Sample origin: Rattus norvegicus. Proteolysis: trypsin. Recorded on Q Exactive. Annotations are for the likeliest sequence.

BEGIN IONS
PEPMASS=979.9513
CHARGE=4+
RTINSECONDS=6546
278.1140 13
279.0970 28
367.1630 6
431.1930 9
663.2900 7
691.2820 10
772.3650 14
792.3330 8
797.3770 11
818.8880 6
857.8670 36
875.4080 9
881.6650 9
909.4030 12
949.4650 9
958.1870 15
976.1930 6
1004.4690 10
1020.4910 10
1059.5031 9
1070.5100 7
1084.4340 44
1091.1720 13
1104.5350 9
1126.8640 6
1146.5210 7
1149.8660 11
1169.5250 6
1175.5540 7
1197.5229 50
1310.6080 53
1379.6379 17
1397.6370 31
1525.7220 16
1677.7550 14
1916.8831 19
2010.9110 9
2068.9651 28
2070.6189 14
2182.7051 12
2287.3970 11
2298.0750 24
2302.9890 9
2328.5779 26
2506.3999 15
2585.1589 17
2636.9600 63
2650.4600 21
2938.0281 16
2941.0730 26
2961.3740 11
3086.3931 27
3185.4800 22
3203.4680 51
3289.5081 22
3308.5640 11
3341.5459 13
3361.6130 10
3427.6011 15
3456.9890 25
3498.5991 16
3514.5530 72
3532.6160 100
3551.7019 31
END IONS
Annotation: 279.0970 is b2 | 367.1630 is y3 | 431.1930 is int. PGEF | 663.2900 is a6 | 691.2820 is b6 | 792.3330 is b7 | 1084.4340 is b9 | 1169.5250 is a10 | 1197.5229 is b10 | 1310.6080 is b11 | 1379.6379 is b12-H2O | 1397.6370 is b12 | 1525.7220 is b13 | 2068.9651 is b18 | 3086.3931 is b28-NH3 | 3185.4800 is b29-NH3 | 3289.5081 is b30 | 3532.6160 is b33-H2O
Call: DYFGAHTYELLSKPGEFIHTNWTGHGGSVSSSSYNA - strong, 90%
Molecular formula: C176H246N46O57
Calculated monoisotopic mass: 3915.7765 Da
Explained intensity: 38%
Bonds covered: 11 of 35
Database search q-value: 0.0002
Source protein: 6-phosphogluconate dehydrogenase, decarboxylating (Pgd, P85968)
Location: 448-483
Species: Rattus norvegicus
Measured neutral mass: 3915.776 Da